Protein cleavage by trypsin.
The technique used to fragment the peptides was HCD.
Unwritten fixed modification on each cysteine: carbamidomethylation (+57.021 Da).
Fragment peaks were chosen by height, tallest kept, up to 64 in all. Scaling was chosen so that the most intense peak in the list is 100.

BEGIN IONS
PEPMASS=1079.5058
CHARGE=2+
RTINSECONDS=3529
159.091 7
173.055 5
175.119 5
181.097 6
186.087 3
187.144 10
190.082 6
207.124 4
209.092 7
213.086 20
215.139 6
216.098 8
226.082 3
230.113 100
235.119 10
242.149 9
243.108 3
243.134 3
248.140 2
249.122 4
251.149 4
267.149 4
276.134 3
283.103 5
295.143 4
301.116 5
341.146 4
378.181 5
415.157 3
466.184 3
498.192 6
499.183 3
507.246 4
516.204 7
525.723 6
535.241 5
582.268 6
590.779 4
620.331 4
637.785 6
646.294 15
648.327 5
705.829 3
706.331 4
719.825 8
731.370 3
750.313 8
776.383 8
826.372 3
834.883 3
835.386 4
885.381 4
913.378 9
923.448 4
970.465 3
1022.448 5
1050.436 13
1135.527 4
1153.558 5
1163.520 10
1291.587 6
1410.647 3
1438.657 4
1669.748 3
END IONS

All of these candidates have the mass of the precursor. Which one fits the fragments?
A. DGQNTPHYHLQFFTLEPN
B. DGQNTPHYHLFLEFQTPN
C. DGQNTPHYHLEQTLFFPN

Option A. Match counts for b and y ions: 15 for A, 11 for B and 11 for C.

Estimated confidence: 99%
Peak labels:
  173.055 b2
  186.087 int(GQ)
  187.144 int(TL-CO)
  207.124 int(PH-CO)
  213.086 y2-NH3
  215.139 int(TL)
  216.098 int(NT)
  230.113 y2
  235.119 int(PH)
  242.149 int(LQ)
  243.108 int(QN)
  243.134 int(LE)
  248.140 int(QF-CO)
  249.122 int(FT)
  251.149 int(HL)
  267.149 int(FF-CO)
  276.134 int(QF)
  283.103 b3-H2O
  295.143 int(FF)
  301.116 b3
  341.146 y3-H2O
  415.157 b4
  498.192 b5-H2O
  516.204 b5
  525.723 b9++
  535.241 int(PHYH)
  582.268 b10++
  637.785 b11-NH3++
  646.294 b11++
  648.327 int(PHYHL)
  719.825 b12++
  750.313 b7
  776.383 int(PHYHLQ)
  834.883 b14-H2O++
  835.386 b14-H2O++ M+1
  885.381 a8
  913.378 b8
  1022.448 a9
  1050.436 b9
  1135.527 a10
  1163.520 b10
  1291.587 b11
  1410.647 a12
  1438.657 b12
  1669.748 b14-NH3